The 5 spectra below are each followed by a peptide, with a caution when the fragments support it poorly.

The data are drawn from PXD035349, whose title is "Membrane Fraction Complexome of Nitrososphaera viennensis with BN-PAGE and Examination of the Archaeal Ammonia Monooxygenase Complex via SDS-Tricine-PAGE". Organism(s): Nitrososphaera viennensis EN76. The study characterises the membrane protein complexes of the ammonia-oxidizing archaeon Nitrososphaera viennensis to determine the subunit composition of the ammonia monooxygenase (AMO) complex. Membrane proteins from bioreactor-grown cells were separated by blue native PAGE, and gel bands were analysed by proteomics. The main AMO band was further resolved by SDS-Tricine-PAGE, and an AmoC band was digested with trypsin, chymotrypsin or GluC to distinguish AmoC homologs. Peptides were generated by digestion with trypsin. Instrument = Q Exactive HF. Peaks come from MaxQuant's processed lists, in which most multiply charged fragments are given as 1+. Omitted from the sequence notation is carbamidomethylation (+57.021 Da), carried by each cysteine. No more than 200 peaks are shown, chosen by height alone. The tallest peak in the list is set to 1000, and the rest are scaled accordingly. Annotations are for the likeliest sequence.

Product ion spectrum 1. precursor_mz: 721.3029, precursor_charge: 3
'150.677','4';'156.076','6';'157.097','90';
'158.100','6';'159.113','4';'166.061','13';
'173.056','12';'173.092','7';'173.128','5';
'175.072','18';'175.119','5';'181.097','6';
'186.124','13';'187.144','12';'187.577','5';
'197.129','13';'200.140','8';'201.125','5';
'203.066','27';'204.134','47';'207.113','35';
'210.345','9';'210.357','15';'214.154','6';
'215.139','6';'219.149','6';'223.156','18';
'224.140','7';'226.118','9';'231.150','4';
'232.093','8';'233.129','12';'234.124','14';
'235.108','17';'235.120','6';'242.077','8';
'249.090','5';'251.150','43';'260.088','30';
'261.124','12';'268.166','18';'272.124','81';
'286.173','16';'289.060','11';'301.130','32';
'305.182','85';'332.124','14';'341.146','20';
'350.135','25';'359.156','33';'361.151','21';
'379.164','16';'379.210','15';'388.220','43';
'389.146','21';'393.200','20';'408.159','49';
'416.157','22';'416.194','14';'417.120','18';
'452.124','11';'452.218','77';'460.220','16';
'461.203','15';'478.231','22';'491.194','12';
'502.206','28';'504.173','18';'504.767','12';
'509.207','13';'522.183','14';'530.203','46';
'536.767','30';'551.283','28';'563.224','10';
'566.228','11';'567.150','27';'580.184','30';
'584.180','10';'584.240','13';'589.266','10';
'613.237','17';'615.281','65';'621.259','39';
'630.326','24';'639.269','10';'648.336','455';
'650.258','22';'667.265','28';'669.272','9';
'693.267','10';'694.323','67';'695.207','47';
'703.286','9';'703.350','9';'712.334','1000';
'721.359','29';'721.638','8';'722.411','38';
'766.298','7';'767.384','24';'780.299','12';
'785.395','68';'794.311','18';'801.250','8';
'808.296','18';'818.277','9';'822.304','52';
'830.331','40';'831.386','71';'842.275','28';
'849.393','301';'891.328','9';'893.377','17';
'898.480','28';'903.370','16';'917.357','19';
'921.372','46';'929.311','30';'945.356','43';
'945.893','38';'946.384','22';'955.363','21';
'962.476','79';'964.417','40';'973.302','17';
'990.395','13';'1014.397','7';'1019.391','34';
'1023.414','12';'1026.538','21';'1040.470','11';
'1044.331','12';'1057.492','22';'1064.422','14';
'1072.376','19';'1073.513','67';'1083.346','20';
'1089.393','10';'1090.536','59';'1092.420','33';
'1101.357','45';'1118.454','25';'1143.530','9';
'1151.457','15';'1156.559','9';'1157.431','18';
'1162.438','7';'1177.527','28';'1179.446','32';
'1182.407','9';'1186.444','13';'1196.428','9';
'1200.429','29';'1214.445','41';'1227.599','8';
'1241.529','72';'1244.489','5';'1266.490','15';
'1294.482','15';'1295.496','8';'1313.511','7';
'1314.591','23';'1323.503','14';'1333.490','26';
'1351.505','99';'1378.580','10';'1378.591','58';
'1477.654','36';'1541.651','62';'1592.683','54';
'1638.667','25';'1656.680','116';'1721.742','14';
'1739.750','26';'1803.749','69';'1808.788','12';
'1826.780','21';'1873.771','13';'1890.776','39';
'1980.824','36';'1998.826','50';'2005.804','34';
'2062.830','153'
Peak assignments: none
Assignment: no confident match

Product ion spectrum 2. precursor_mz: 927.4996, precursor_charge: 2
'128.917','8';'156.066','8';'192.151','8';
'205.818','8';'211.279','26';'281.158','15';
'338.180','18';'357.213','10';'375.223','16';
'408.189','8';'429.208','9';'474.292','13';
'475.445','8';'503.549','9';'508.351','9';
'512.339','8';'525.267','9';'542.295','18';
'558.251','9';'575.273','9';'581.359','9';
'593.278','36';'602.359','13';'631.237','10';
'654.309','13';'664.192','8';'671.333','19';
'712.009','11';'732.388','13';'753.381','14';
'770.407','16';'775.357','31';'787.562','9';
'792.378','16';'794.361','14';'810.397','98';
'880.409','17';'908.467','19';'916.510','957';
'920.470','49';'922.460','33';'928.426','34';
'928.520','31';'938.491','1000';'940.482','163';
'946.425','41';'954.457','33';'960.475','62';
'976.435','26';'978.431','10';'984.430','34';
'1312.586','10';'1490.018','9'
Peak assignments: none
Assignment: not identified

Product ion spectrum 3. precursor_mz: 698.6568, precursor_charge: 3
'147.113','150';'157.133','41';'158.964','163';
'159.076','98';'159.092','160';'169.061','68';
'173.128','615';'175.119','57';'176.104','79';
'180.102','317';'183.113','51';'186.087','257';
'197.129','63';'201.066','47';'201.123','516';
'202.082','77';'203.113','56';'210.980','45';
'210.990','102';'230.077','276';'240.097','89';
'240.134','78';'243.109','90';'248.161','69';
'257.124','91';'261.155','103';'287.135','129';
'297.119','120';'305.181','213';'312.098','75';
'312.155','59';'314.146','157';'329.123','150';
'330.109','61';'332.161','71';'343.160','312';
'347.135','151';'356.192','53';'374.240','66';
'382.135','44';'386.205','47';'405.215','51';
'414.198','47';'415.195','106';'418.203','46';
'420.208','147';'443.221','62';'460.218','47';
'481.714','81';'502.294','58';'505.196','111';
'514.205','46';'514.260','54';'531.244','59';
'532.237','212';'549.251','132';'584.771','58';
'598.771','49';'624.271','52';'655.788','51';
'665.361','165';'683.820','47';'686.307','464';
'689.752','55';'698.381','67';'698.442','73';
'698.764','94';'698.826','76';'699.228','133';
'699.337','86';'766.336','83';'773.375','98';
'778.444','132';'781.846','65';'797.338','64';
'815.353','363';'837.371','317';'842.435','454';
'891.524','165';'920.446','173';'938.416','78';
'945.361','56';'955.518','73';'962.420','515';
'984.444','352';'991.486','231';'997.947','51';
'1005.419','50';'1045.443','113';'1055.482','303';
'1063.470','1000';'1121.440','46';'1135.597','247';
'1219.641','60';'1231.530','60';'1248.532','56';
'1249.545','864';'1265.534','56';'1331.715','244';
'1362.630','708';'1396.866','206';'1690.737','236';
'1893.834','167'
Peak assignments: none
Assignment: none found

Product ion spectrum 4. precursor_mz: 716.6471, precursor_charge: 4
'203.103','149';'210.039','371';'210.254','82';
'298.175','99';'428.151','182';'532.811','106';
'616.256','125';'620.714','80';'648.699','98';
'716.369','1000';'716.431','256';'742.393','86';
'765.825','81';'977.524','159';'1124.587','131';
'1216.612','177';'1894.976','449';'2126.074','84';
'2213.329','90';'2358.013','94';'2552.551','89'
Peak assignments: 203.103 b2, 298.175 b3-H2O, 977.524 y10, 1124.587 y11, 1894.976 y19
Assignment: TTLTLTPLKPTDVLSSAFGGTTKDITGK (weak)

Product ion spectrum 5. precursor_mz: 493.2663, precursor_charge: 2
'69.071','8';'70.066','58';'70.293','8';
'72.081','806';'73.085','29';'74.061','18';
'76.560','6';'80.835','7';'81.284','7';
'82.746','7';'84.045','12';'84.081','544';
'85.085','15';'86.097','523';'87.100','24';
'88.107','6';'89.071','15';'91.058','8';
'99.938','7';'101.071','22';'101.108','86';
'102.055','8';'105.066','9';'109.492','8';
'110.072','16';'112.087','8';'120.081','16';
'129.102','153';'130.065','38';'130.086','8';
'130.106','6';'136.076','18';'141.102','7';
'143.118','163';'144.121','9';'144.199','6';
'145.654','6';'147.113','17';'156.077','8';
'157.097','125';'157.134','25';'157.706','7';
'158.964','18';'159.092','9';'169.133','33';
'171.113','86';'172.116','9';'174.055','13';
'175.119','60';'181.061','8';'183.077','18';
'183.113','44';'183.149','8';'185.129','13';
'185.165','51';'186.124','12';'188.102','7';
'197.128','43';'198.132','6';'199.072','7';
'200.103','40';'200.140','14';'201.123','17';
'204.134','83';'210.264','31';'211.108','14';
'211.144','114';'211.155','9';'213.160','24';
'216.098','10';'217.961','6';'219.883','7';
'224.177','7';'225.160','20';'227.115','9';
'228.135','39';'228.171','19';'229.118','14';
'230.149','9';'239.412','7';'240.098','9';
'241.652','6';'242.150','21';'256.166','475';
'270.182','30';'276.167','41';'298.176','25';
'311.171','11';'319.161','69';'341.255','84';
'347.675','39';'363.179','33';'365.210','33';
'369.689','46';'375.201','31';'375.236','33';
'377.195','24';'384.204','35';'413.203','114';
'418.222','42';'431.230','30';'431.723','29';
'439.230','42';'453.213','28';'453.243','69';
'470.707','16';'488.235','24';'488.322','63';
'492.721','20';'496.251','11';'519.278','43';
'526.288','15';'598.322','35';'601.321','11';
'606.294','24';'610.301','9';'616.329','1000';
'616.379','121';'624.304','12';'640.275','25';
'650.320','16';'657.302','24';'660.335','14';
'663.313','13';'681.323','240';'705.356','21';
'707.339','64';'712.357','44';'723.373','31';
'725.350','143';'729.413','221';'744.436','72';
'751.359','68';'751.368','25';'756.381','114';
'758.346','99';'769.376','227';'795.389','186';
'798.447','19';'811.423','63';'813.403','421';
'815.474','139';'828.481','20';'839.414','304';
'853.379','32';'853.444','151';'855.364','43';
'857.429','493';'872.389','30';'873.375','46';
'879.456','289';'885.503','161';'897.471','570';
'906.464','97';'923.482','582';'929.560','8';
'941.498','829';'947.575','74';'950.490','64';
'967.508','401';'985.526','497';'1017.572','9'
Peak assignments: none
Assignment: no confident match